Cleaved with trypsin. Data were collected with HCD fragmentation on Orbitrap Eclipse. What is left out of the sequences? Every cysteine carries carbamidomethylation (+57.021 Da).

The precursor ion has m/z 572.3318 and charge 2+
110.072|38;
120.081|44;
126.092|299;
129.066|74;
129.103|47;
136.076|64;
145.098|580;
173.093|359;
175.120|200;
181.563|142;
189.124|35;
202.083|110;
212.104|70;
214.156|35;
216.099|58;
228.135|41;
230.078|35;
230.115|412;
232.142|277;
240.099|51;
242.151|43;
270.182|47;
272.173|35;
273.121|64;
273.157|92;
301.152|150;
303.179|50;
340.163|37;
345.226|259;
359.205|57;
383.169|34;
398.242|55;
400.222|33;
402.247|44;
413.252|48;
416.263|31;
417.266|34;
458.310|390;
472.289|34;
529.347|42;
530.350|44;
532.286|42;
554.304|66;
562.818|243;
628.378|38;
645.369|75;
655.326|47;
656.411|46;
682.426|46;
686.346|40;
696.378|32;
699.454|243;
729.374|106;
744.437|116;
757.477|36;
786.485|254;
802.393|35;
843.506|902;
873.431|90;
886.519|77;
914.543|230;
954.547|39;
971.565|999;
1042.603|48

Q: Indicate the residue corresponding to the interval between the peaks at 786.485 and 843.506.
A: The two peaks differ by 57.021; this matches glycine (G), residue mass 57.021.

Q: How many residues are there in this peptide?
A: The peptide is 12 residues long.

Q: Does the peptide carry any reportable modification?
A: No, none to report.

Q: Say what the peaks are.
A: {"175.120": "y1+", "232.142": "y2+", "345.226": "y3+", "458.310": "y4+", "699.454": "y6+", "786.485": "y7+", "843.506": "y8+", "914.543": "y9+", "971.565": "y10+", "1042.603": "y11+", "173.093": "b2+", "230.115": "b3+", "301.152": "b4+", "686.346": "b8+", "682.426": "y6-NH3+", "413.252": "y8-H2O++", "954.547": "y10-NH3+", "212.104": "b3-H2O+", "340.163": "b5-H2O+", "145.098": "a2+", "273.157": "a4+", "129.066": "int AG", "214.156": "int QI-CO", "216.099": "int SQ", "242.151": "int QI", "273.121": "int GSQ"}

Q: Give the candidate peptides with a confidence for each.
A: TAGAGSQIIIGR
How sure: almost certain, 99%
Other possibilities: -

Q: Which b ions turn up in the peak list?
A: b2, b3, b4 and b8.